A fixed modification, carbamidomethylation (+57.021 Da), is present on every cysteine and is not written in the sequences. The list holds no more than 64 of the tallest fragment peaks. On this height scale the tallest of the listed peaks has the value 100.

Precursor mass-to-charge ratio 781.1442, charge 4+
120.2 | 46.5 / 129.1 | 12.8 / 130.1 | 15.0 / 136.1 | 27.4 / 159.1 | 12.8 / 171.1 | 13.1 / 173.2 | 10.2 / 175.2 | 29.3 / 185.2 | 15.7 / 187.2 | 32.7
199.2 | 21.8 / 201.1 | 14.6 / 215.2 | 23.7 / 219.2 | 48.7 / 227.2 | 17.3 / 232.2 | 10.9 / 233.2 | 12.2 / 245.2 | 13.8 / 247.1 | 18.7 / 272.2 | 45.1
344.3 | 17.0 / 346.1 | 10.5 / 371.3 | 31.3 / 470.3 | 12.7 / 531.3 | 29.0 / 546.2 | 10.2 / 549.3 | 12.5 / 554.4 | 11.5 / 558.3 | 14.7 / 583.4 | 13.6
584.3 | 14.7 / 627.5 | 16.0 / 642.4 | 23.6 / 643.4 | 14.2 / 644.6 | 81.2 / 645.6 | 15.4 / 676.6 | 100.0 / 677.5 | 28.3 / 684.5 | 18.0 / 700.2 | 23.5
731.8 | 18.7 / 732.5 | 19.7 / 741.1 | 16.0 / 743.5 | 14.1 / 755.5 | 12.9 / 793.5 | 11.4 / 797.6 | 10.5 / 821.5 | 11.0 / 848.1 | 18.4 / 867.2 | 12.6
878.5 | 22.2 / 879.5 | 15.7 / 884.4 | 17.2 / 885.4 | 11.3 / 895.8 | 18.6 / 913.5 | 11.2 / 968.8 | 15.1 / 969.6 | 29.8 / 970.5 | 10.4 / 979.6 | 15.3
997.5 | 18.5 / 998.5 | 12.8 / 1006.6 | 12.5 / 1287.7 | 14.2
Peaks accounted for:
y1 +R: 175.2
y2 +P: 272.2
y3 +V: 371.3
y4 +V: 470.3
y5 +L: 583.4
y6 +T: 684.5
y7 +H: 821.5
y8 +G: 878.5
y9 +Q: 1006.6
y10²⁺ +T: 554.4
y13²⁺ +EPM[Oxidation]: 741.1
y14²⁺ +I: 797.6
y15²⁺ +T: 848.1
b2 +FV: 247.1
b7: 884.4
b8 +I: 997.5
a2: 219.2
imm. F: 120.2
imm. Y: 136.1
y8 isotope: 879.5
b7 isotope: 885.4
b8 isotope: 998.5
Sequence: FVYEDDDIVAFLTIEPM[Oxidation]TQGHTLVVPR - 0.99
Modifications: oxidation on M17; Elemental formula: C142H217N33O44S; Error: -0.0 ppm; Matched intensity: 36%; Bonds covered: 16 of 26; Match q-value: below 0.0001; Neutral mass: 3120.548 Da; Residues whose order the peaks leave open: F1-V2, Y3-D7, V9-L12, E15-M17

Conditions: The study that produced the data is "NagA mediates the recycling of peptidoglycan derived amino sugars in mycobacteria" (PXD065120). The origin of the sample is Mycolicibacterium smegmatis. Proteins were subjected to digestion with trypsin. Acquisition was done on Orbitrap Fusion. MS2 resolution: low (0.5 m/z tolerance).